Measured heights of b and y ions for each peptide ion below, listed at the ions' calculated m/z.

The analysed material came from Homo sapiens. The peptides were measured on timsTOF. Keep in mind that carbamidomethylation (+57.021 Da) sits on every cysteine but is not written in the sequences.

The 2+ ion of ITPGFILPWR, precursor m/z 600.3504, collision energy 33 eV
361.198 27 y2
458.251 100 y3
516.282 48 b5
571.335 93 y4
684.419 44 y5
831.488 28 y6
888.509 60 y7
985.562 53 y8

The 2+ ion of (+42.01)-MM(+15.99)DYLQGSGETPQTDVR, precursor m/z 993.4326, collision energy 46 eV
274.187 93 y2
490.262 61 y4
715.373 86 y6
816.421 71 y7
945.464 35 y8
1002.485 62 y9
1089.517 100 y10
1146.539 52 y11
1274.597 31 y12
1387.681 27 y13
1665.771 10 y15

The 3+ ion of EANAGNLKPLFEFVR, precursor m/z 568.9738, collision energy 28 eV
421.256 24 y3
454.255 100 y7^2
518.303 58 y8^2
550.298 31 y4
574.845 72 y9^2
660.377 56 y11^2
752.917 35 y13^2
810.451 27 y6
907.504 42 y7